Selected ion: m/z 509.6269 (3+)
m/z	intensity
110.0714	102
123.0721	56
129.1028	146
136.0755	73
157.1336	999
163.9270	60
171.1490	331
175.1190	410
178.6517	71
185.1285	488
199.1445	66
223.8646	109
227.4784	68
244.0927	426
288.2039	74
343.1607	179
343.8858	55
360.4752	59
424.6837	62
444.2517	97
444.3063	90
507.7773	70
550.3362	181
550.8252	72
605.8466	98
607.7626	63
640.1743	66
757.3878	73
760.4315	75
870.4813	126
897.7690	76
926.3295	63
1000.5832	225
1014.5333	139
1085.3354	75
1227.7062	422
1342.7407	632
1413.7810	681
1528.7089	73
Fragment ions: 175.1190 y1+ +R, 444.3063 y3+ +LR, 444.2517 y7++, 1000.5832 y8+ +I, 550.3362 y9++ +V, 1227.7062 y10+ +Q, 1342.7407 y11+ +D, 1413.7810 y12+ +A, 185.1285 b2+ +LA, 757.3878 y6-NH3+, 870.4813 y7-NH3+, 605.8466 y10-NH3++, 157.1336 a2+, 244.0927 internal DQ, 343.1607 internal DQV
Proposed peptide: LADQVILQSDLRR
Conf.: 99%
Calculated monoisotopic mass: 1525.8576 Da; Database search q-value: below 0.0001; Source protein: Putative pre-mRNA processing ribonucleoprotein, snoRNA-binding domain (NVIE_017460, A0A060HHE1); Protein positions: 237-249; Protein's organism: Nitrososphaera viennensis; Precursor neutral mass: 1525.859 Da; Order not fixed by the main ion series: L7-D10, L11-R12

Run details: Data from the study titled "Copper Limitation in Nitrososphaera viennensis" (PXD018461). The sample analysed here came from Nitrososphaera viennensis EN76. The sample: strain: EN76; material: cells; treatment: copper limitation (TETA chelator); time: 13 days; extract: TRIzol protein extract. Protease: trypsin. Instrument = Q Exactive Plus. Note that fragments of known charge are reported as if singly charged.